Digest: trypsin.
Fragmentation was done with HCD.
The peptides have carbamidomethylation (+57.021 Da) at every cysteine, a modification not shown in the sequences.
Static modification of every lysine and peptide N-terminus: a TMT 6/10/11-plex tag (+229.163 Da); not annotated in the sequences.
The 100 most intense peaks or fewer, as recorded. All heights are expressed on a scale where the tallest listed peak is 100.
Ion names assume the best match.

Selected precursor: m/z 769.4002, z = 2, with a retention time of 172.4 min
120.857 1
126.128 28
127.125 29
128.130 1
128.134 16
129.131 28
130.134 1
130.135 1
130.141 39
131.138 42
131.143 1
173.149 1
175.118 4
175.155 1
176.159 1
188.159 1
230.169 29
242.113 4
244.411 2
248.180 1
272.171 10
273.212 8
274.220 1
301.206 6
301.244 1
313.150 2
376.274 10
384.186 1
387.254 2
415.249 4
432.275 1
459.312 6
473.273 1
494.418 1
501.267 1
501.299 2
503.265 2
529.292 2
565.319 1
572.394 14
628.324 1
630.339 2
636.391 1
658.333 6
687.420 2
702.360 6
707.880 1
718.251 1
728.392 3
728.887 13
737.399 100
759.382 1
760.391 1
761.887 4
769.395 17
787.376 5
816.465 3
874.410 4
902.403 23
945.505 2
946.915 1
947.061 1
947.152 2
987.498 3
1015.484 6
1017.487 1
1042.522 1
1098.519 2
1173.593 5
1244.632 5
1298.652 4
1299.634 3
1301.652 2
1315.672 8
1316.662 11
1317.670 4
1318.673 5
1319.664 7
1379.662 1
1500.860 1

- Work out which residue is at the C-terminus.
  K = lysine.

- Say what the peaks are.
  376.274  y1
636.391  y3
301.206  b1
415.249  b2
529.292  b3
658.333  b4
787.376  b5
902.403  b6
1015.484  b7
459.312  y2-CH4SO
572.394  y3-CH4SO
687.420  y4-CH4SO
816.465  y5-CH4SO
945.505  y6-CH4SO
1173.593  y8-CH4SO
1098.519  b8-CH4SO
273.212  a1
387.254  a2
501.299  a3
630.339  a4
759.382  a5
874.410  a6
987.498  a7
737.399  parent-CH4SO 2+
769.395  parent 2+
230.169  cleaved tag
126.128  reporter ion
127.125  reporter ion
128.130  reporter ion
128.134  reporter ion
129.131  reporter ion
130.134  reporter ion
130.135  reporter ion
130.141  reporter ion
131.138  reporter ion
131.143  reporter ion
760.391  a5 iso1

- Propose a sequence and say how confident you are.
  ANNEEDLM[+15.9949]K (near certain, 99%)